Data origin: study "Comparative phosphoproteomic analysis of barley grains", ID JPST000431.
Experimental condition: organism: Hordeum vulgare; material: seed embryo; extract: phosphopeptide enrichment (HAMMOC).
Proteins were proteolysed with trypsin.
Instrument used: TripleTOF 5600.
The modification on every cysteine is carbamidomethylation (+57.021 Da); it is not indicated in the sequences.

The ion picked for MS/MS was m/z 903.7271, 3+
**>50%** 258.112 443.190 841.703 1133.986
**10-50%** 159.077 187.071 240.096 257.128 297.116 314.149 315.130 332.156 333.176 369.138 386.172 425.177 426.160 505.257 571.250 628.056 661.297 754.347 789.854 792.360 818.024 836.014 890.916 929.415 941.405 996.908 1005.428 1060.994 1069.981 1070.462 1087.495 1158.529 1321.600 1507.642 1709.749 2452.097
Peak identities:
333.176	y3
505.257	y5
792.360	y8
929.415	y9
1087.495	y11
1158.529	y12
1321.600	y13
661.297	y13++
1507.642	y15
754.347	y15++
789.854	y16++
1709.749	y17
941.405	y19++
1005.428	y20++
1069.981	y21++
1133.986	y22++
2452.097	y24
818.024	y24+++
841.703	y25+++
187.071	b2
258.112	b3
315.130	b4
443.190	b5
571.250	b6
1070.462	y11-NH3
240.096	b3-H2O
297.116	b4-H2O
425.177	b5-H2O
426.160	b5-NH3
159.077	a2
Sequence: DAAGQQQ(+0.98)QTAMAGEYAGTHGTEATGEK
How sure: 0.70
Runners-up: DAAGQQQQ(+0.98)TAMAGEYAGTHGTEATGEK - 0.25